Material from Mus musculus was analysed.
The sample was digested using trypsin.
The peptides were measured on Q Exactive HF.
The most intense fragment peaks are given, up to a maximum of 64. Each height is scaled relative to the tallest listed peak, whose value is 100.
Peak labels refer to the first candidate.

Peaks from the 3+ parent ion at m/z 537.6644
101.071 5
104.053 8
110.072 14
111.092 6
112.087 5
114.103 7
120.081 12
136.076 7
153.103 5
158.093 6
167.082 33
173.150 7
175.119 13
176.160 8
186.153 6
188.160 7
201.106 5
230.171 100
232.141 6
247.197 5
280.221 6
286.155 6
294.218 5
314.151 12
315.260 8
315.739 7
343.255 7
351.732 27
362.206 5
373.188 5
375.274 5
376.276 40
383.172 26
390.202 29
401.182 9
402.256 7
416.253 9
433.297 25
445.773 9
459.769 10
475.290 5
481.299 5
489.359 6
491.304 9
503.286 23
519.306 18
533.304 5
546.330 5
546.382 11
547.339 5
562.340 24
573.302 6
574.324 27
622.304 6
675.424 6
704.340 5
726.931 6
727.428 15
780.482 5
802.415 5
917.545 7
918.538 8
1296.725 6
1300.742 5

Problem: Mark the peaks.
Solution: 376.276 = y1+, 433.297 = y2+, 546.382 = y3+, 780.482 = y5+, 294.218 = b1++, 351.732 = b2++, 416.253 = b3++, 918.538 = b4+, 459.769 = b4++, 533.304 = b5++, 120.081 = F immonium, 230.171 = intact tag

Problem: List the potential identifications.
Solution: [+229.1629]-K[+229.1629]DESFLGK[+229.1629]
Match confidence: confident, 99%

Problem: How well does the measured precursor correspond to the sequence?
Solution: From the calculated m/z, 537.6622, an error of +4.1 ppm follows.

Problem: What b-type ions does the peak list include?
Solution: b1, b2, b3, b4 and b5.

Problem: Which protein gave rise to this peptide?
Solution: Beta-parvin (Parvb, Q9ES46), residues 18 to 25.